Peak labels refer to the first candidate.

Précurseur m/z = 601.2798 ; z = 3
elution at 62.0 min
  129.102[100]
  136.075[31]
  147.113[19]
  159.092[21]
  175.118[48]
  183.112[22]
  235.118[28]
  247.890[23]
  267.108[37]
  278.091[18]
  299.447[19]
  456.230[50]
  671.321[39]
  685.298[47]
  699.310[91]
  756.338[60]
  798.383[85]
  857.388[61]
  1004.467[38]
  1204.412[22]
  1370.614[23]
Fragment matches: [(699.310, "b(6)"), (798.383, "b(7)"), (857.388, "y(8)"), (756.338, "y(7)"), (456.230, "y(4)"), (175.118, "y(1)"), (685.298, "y(6)"), (1004.467, "y(9)"), (267.108, "b(2)")]
Proposed peptide: HEFADVVFTANDSGHR (prob. 99%)
Theoretical neutral mass: 1800.8180 Da | Precursor error: -0.2 ppm | Intensity explained: 59% | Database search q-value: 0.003 | Protein's organism: Mus musculus | Residues the ladder does not order: H1-E2, F3-V6, N11-D12, S13-H15

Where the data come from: Material from Mus musculus was analysed. Sample details: strain: C57BL/6J. Peptides were generated by digestion with trypsin. Analysis was carried out on Q Exactive.